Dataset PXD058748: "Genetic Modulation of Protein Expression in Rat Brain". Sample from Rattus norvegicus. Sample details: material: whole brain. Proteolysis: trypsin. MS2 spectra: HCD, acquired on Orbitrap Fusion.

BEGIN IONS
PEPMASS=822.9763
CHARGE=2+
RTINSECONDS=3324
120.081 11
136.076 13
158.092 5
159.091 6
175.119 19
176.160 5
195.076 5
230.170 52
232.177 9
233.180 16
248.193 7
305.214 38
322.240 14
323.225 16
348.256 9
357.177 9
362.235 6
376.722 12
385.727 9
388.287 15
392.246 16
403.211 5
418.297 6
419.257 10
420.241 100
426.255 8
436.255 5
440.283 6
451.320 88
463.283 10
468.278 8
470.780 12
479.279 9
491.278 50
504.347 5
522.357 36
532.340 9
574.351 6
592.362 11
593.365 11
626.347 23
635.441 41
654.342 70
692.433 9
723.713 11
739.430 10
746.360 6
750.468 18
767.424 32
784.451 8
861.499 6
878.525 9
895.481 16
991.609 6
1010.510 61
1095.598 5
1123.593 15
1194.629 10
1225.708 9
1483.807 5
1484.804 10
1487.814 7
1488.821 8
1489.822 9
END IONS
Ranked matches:
1) (tmtpro)-DAYLQDLAK(tmtpro) - confident, 99%
Elemental formula: C62[13C]14H123N13[15N]4O22
Theoretical neutral mass: 1643.9380 Da
Mass error: +0.0 ppm
Share of listed intensity explained: 64%
Cleavages seen: 8 of 8
Neutral mass: 1643.938 Da
Order not shown by the fragments: none
Fragment assignments:
136.08	imm. Y
305.21	tag ion
357.18	internal LQD
392.25	a(1)
420.24	b(1)
451.32	y(1)
463.28	a(2)
491.28	b(2)
504.35	y(2)-H2O
522.36	y(2)
626.35	a(3)
635.44	y(3)
654.34	b(3)
739.43	a(4)
750.47	y(4)
767.42	b(4)
861.50	y(5)-NH3
878.53	y(5)
895.48	b(5)
991.61	y(6)
1010.51	b(6)
1095.60	a(7)
1123.59	b(7)
1194.63	b(8)
1225.71	y(8)